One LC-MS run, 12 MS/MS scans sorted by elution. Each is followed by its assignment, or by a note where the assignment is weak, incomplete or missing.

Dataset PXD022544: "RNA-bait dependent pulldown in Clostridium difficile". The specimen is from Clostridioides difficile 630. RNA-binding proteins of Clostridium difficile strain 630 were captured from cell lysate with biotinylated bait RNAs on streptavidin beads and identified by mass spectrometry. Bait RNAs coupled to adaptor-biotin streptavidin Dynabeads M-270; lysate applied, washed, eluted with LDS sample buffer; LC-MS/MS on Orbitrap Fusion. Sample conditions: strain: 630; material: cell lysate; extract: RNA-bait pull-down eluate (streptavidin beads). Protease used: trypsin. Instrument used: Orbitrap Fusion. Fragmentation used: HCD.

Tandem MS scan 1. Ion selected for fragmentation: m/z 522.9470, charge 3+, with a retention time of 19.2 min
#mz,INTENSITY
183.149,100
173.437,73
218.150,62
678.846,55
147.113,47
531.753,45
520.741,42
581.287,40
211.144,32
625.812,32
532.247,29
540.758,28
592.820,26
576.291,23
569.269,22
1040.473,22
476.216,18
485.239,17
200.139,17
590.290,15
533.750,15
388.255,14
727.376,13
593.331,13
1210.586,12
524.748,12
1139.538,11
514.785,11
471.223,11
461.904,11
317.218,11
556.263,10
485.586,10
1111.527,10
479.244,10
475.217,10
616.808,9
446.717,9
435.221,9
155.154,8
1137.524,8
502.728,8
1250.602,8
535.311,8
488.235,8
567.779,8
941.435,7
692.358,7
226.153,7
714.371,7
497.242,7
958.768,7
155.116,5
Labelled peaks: 147.113 = y1; 218.150 = y2; 317.218 = y3; 388.255 = y4; 535.311 = y10++; 592.820 = y11++; 678.846 = y13++; 714.371 = y14++; 211.144 = b2; 446.717 = b8++; 497.242 = b9++; 540.758 = b10++; 590.290 = b11++; 1250.602 = b12; 625.812 = b12++; 200.139 = y2-H2O; 488.235 = b9-H2O++; 531.753 = b10-H2O++; 532.247 = b10-NH3++; 581.287 = b11-H2O++; 616.808 = b12-H2O++; 183.149 = a2
Candidates, best first:
  [Delta:H(2)C(2)]-LAGDDRHTTSVAVAK [tentative]

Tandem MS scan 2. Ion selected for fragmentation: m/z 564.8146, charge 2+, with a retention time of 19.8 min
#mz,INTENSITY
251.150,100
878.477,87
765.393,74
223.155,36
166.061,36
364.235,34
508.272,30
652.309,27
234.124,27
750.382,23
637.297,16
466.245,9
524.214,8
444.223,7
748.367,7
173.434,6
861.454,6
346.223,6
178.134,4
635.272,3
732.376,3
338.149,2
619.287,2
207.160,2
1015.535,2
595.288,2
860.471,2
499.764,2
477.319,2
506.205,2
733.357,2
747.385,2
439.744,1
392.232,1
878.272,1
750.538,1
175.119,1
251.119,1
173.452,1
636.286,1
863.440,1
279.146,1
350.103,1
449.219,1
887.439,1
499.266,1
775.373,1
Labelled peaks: 466.245 = y3; 595.288 = y4; 652.309 = y5; 765.393 = y6; 878.477 = y7; 439.744 = y7++; 1015.535 = y8; 508.272 = y8++; 251.150 = b2; 364.235 = b3; 477.319 = b4; 449.219 = y3-NH3; 747.385 = y6-H2O; 748.367 = y6-NH3; 860.471 = y7-H2O; 861.454 = y7-NH3; 499.266 = y8-H2O++; 346.223 = b3-H2O; 223.155 = a2; 350.103 = internal-GEM[Dioxidation]; 506.205 = internal-GEM[Dioxidation]R
Candidates, best first:
  IHILGEM[Dioxidation]RK [good]
Mods: dioxidation on M7
Error: +2.2 ppm

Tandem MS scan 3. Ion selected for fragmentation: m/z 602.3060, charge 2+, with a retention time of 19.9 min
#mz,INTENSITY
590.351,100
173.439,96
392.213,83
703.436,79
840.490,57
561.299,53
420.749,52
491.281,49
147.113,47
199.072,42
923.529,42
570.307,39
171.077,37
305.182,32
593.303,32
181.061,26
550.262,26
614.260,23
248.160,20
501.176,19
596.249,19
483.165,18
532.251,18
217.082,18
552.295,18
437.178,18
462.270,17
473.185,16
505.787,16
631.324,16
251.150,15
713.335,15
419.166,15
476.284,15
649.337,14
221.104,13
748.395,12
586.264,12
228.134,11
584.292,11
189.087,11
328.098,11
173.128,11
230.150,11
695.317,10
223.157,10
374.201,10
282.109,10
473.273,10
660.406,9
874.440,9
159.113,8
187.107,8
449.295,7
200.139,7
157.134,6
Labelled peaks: 147.113 = y1; 248.160 = y2; 305.182 = y3; 392.213 = y4; 491.281 = y5; 590.351 = y6; 703.436 = y7; 840.490 = y8; 420.749 = y8++; 217.082 = b2; 501.176 = b4; 614.260 = b5; 713.335 = b6; 230.150 = y2-H2O; 374.201 = y4-H2O; 473.273 = y5-H2O; 923.529 = y9-CH4SO; 199.072 = b2-H2O; 437.178 = b4-CH4SO; 483.165 = b4-H2O; 550.262 = b5-CH4SO; 596.249 = b5-H2O; 695.317 = b6-H2O; 748.395 = b7-CH4SO; 189.087 = a2; 586.264 = a5; 570.307 = precursor-CH4SO++; 593.303 = precursor-H2O++; 159.113 = internal-VS-CO; 187.107 = internal-VS; 223.157 = internal-HL-CO; 251.150 = internal-HL
Candidates, best first:
  [Acetyl]-SSM[Oxidation]HLVVSGTK [good]
Mods: acetylation on the N-terminus and oxidation on M3
Error: +0.8 ppm

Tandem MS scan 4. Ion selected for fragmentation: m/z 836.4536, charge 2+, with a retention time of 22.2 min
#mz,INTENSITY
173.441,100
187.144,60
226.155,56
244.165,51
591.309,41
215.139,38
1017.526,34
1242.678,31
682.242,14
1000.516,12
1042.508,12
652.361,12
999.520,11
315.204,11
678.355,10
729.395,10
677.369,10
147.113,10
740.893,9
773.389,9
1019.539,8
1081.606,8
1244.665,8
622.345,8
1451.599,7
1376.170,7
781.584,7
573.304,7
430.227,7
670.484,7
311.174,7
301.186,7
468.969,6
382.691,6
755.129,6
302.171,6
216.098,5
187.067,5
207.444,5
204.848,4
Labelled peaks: 147.113 = y1; 244.165 = y2; 315.204 = y3; 591.309 = y5; 678.355 = y6; 1017.526 = y9; 573.304 = y10++; 1242.678 = y11; 729.395 = y13++; 215.139 = b2; 302.171 = b3; 430.227 = b4; 1081.606 = b10; 226.155 = y2-H2O; 999.520 = y9-H2O; 1000.516 = y9-NH3; 677.369 = y12-NH3++; 187.144 = a2; 216.098 = internal-SQ
Candidates, best first:
  TISQPKPELSP[Oxidation]YAPK [fair]

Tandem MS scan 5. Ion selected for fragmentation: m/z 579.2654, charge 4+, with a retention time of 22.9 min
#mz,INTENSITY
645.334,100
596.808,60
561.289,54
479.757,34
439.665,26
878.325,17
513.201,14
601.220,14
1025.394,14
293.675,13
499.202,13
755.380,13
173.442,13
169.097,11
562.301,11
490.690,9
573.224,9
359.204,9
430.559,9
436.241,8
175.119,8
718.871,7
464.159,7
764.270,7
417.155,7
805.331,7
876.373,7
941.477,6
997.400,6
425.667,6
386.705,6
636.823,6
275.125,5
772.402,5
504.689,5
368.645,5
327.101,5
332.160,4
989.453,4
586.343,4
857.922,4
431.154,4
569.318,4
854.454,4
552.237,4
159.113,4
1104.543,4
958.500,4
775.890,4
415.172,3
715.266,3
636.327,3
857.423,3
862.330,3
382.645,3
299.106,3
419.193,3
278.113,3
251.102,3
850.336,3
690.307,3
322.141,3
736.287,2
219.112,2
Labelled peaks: 175.119 = y1; 359.204 = y3; 586.343 = y5; 293.675 = y5++; 772.402 = y7; 386.705 = y7++; 436.241 = y8++; 958.500 = y9; 479.757 = y9++; 561.289 = y10++; 596.808 = y11++; 645.334 = y12++; 430.559 = y12+++; 718.871 = y13++; 775.890 = y14++; 857.423 = y15++; 327.101 = b2; 464.159 = b3; 601.220 = b4; 382.645 = b5++; 878.325 = b6; 439.665 = b6++; 1025.394 = b7; 513.201 = b7++; 569.318 = y5-NH3; 755.380 = y7-NH3; 854.454 = y8-NH3; 941.477 = y9-NH3; 1104.543 = y10-NH3; 636.327 = y12-H2O++; 636.823 = y12-NH3++; 431.154 = b6-NH3++; 504.689 = b7-NH3++; 299.106 = a2; 573.224 = a4; 850.336 = a6; 997.400 = a7; 169.097 = internal-PA; 251.102 = internal-YS; 275.125 = internal-HH; 278.113 = internal-YN; 322.141 = internal-AYS; 332.160 = internal-PAY; 415.172 = internal-HYN; 419.193 = internal-PAYS; 857.922 = y15++ isotope
Candidates, best first:
  YM[Dioxidation]HHYNFPAYSVGEARPSR [good]
Mods: dioxidation on M2
Error: -2.6 ppm

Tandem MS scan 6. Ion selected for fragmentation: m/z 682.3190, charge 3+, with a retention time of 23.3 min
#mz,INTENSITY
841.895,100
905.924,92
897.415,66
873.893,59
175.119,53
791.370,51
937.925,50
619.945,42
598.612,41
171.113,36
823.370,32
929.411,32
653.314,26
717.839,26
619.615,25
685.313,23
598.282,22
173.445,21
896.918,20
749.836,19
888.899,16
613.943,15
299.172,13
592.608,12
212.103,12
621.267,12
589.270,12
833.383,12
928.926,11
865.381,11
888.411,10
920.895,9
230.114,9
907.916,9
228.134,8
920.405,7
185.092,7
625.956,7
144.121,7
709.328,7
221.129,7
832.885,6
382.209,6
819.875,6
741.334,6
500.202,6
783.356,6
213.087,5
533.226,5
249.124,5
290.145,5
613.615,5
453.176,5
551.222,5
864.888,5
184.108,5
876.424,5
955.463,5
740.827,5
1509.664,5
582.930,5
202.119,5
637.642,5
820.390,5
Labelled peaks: 175.119 = y1; 290.145 = y2; 453.176 = y3; 500.202 = y7++; 621.267 = y9++; 685.313 = y10++; 749.836 = y11++; 823.370 = y12++; 873.893 = y13++; 582.930 = y13+++; 937.925 = y14++; 171.113 = b2; 299.172 = b3; 589.270 = y9-CH4SO++; 653.314 = y10-CH4SO++; 717.839 = y11-CH4SO++; 740.827 = y11-H2O++; 791.370 = y12-CH4SO++; 841.895 = y13-CH4SO++; 864.888 = y13-H2O++; 865.381 = y13-NH3++; 905.924 = y14-CH4SO++; 928.926 = y14-H2O++; 929.411 = y14-NH3++; 382.209 = b4-H2O; 741.334 = y11-H2O++ isotope
Candidates, best first:
  AVQTFEKLERM[Oxidation]ENM[Dioxidation]DR [good]
Mods: oxidation on M11 and dioxidation on M14
Error: -0.1 ppm

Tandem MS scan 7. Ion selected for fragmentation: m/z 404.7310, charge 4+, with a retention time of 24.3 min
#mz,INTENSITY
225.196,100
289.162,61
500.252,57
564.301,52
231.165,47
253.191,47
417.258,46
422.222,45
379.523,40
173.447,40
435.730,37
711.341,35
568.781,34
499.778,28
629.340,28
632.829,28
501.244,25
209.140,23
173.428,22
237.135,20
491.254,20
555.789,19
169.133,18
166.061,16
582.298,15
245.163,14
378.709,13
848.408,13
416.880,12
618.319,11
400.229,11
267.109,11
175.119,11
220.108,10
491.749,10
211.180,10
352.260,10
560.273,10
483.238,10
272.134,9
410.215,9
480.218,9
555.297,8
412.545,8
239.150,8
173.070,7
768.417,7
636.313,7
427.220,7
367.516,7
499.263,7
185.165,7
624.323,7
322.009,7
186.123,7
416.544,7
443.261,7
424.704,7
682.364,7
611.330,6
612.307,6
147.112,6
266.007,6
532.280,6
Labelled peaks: 147.112 = y1; 417.258 = y3; 532.280 = y4; 629.340 = y5; 499.778 = y8++; 564.301 = y9++; 632.829 = y10++; 422.222 = y10+++; 682.364 = y11++; 253.191 = b2; 352.260 = b3; 245.163 = b4++; 611.330 = y5-H2O; 612.307 = y5-NH3; 768.417 = y6-NH3; 555.297 = y9-H2O++; 555.789 = y9-NH3++; 225.196 = a2; 400.229 = precursor-H2O++++; 480.218 = internal-VHEN; 499.263 = internal-ENVR
Candidates, best first:
  [Delta:H(2)C(2)]-LIVHENVRPDNRK [fair]

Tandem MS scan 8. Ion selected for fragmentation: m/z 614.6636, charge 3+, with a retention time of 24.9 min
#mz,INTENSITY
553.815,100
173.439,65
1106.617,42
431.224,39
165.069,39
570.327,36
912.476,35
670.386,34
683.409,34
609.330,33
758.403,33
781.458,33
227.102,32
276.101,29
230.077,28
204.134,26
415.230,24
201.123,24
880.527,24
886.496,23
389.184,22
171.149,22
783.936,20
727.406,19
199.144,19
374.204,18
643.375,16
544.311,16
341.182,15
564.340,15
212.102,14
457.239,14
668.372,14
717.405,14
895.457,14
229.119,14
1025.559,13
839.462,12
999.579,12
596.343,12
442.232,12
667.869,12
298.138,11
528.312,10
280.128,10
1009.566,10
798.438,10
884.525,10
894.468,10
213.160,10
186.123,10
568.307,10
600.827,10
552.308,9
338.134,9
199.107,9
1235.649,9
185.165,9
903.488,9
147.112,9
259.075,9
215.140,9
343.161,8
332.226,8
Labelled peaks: 147.112 = y1; 204.134 = y2; 374.204 = y4; 431.224 = y5; 544.311 = y6; 643.375 = y7; 758.403 = y8; 886.496 = y9; 999.579 = y10; 564.340 = y11++; 670.386 = y13++; 727.406 = y14++; 783.936 = y15++; 276.101 = b2; 389.184 = b3; 186.123 = y2-H2O; 839.462 = y16-NH3++; 212.102 = b2-CH4SO; 259.075 = b2-NH3; 341.182 = internal-PDK
Candidates, best first:
  M[Oxidation]QINPDKIKDVIGP[Oxidation]GGK [fair]

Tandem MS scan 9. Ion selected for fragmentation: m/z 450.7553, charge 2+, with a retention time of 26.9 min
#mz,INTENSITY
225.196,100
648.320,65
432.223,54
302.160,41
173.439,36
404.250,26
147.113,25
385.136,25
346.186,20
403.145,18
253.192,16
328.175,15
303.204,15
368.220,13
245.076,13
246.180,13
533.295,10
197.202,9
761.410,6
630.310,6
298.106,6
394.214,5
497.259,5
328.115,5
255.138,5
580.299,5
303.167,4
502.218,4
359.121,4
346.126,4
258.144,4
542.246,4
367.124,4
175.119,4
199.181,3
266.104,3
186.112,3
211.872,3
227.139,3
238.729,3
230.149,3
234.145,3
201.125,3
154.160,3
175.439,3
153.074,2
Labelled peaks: 147.113 = y1; 246.180 = y2; 303.204 = y3; 404.250 = y4; 533.295 = y5; 648.320 = y6; 761.410 = y7; 253.192 = b2; 368.220 = b3; 497.259 = b4; 258.144 = y5-H2O++; 630.310 = y6-H2O; 580.299 = b5-H2O; 225.196 = a2; 245.076 = internal-DE; 328.115 = internal-DET-H2O; 346.126 = internal-DET; 403.145 = internal-DETG
Candidates, best first:
  [Delta:H(2)C(2)]-IIDETGVK [good]
Mods: an acetaldehyde adduct on the N-terminus
Error: -0.4 ppm

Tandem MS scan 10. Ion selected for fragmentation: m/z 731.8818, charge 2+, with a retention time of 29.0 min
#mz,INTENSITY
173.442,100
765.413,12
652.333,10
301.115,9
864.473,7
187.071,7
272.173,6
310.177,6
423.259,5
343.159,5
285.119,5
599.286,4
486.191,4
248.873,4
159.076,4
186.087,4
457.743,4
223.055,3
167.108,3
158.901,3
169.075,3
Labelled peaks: 310.177 = y2; 423.259 = y3; 652.333 = y5; 765.413 = y6; 864.473 = y7; 187.071 = b2; 301.115 = b3; 486.191 = b5; 599.286 = b6; 159.076 = a2; 343.159 = internal-LNN[Deamidated]
Candidates, best first:
  DANANIVLNN[Deamidated]LYK [fair]
  DANANIVLN[Deamidated]NLYK [speculative]

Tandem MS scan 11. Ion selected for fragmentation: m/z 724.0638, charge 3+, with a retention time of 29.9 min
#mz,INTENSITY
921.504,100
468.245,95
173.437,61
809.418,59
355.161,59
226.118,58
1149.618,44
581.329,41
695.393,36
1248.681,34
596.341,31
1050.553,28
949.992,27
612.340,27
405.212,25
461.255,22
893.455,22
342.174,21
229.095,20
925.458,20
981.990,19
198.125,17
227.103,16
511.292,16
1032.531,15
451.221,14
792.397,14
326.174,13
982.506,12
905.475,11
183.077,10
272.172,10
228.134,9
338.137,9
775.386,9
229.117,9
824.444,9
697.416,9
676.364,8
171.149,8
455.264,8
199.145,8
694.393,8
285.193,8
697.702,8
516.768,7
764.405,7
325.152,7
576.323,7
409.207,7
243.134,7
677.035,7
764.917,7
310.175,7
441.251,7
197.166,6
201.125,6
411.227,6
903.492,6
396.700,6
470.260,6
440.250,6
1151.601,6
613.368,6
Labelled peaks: 310.175 = y2; 411.227 = y3; 596.341 = y5; 824.444 = y7; 921.504 = y8; 461.255 = y8++; 1050.553 = y9; 1149.618 = y10; 1248.681 = y11; 226.118 = b2; 355.161 = b3; 468.245 = b4; 581.329 = b5; 809.418 = b7; 903.492 = y8-H2O; 1032.531 = y9-H2O; 516.768 = y9-H2O++; 338.137 = b3-NH3; 451.221 = b4-NH3; 792.397 = b7-NH3; 905.475 = b8-NH3; 198.125 = a2; 440.250 = a4; 171.149 = internal-VV-CO; 199.145 = internal-VV; 201.125 = internal-VE-CO; 227.103 = internal-EP; 228.134 = internal-IN; 229.095 = internal-NN; 229.117 = internal-VE; 243.134 = internal-EL; 285.193 = internal-VGK; 326.174 = internal-VEP; 455.264 = internal-LINN; 470.260 = internal-ELIN; 612.340 = internal-PEVGKT
Candidates, best first:
  [Delta:H(2)C(2)]-AQELINNIVVEPEVGKTYK [good]
Mods: an acetaldehyde adduct on the N-terminus
Error: +0.7 ppm

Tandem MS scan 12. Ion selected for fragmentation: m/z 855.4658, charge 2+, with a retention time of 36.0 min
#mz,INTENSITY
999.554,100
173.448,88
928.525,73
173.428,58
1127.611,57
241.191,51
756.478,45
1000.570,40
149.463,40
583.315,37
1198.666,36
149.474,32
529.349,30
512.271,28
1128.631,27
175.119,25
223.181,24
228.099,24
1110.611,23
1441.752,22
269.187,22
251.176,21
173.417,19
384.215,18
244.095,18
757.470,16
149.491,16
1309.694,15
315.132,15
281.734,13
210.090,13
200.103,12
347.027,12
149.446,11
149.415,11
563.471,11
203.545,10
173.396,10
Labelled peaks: 175.119 = y1; 529.349 = y5; 756.478 = y7; 928.525 = y9; 999.554 = y10; 1127.611 = y11; 1198.666 = y12; 1441.752 = y14; 269.187 = b2; 384.215 = b3; 512.271 = b4; 583.315 = b5; 1110.611 = y11-NH3; 1309.694 = y13-NH3; 251.176 = b2-H2O; 241.191 = a2; 200.103 = internal-QA; 244.095 = internal-DQ; 315.132 = internal-DQA
Candidates, best first:
  [Acetyl]-LLDQAQAGDNIGALLR [good]
Mods: acetylation on the N-terminus
Error: +3.7 ppm